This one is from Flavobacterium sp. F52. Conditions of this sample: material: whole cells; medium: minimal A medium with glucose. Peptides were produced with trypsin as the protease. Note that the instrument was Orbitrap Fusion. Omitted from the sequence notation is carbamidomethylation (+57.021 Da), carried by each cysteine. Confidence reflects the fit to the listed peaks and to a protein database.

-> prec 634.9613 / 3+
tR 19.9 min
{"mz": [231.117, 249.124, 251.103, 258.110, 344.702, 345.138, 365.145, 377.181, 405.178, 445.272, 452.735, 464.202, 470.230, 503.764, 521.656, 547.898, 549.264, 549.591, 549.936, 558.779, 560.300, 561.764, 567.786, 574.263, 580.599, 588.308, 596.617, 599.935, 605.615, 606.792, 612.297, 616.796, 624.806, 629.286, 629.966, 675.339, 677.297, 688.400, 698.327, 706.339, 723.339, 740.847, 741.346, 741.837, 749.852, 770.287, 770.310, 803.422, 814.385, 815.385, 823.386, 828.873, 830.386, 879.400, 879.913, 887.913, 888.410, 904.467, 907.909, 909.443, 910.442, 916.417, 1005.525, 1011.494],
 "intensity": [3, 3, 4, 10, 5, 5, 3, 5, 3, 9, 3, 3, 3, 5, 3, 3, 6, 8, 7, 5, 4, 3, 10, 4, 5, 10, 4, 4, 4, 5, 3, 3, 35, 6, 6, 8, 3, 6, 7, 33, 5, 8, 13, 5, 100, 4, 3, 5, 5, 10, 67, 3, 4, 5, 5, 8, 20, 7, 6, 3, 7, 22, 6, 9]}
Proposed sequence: AGEFSYNETTDKDINAK
Estimated confidence: 99%
Could also be: none
Modifications: none
Elemental formula: C81H123N21O32
Monoisotopic mass: 1901.8643 Da
Share of listed intensity explained: 69%
Cleavages seen: 13 of 16
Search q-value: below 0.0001
Peak identities: y13++ 749.852, y14++ 823.386, y11++ 624.806, y12++ 706.339, y16++ 916.417, y13-NH3++ 741.346, b3 258.110, y10++ 567.786, y4 445.272, y15++ 887.913, y13-H2O++ 740.847, y8 904.467, y6 688.400, prec-NH3+++ 629.286, y9 1005.525, y16-NH3++ 907.909, y14+++ 549.264, y15-NH3++ 879.400, internal NET 345.138, y6++ 344.702, y7 803.422, a4 377.181, y14-H2O++ 814.385, y10-H2O++ 558.779, y5 560.300, internal SY 251.103, internal SYN 365.145, y8++ 452.735, b4 405.178